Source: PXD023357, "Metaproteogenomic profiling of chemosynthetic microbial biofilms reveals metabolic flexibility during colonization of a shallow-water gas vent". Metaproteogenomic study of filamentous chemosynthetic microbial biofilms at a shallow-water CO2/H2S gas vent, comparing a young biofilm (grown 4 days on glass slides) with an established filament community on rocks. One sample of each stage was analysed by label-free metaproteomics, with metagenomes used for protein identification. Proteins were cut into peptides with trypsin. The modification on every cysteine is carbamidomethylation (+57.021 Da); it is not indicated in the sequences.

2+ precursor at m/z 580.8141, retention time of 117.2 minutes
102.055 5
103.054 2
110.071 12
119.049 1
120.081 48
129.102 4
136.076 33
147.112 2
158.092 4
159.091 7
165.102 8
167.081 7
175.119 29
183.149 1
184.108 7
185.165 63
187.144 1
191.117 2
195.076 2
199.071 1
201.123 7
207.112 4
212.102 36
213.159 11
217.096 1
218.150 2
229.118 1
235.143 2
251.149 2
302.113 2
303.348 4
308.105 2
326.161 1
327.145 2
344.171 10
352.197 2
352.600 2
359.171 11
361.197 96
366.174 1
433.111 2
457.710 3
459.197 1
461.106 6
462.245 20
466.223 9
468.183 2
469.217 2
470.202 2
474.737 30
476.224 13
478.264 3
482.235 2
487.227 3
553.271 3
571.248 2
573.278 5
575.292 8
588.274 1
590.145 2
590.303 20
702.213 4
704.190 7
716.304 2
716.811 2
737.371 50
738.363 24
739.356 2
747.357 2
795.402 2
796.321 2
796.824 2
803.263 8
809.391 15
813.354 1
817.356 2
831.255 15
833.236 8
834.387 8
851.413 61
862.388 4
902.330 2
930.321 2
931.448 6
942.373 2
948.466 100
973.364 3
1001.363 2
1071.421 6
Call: VIPNFQTWR
Confidence: 99%
Chemical formula: C55H81N15O13 | Precursor error: -0.2 ppm | Share of listed intensity explained: 69% | Bonds covered: 7 of 8 | Residues whose order the peaks leave open: V1-I2
Labelled peaks:
  175.119 y1+
  361.197 y2+
  462.245 y3+
  590.303 y4+
  737.371 y5+
  851.413 y6+
  948.466 y7+
  474.737 y7++
  213.159 b2+
  158.092 y1-NH3+
  344.171 y2-NH3+
  573.278 y4-NH3+
  834.387 y6-NH3+
  931.448 y7-NH3+
  466.223 y7-NH3++
  185.165 a2+
  184.108 int PN-CO
  212.102 int PN
  359.171 int PNF
  487.227 int PNFQ
  588.274 int PNFQT
  120.081 imm(F)
  159.091 imm(W)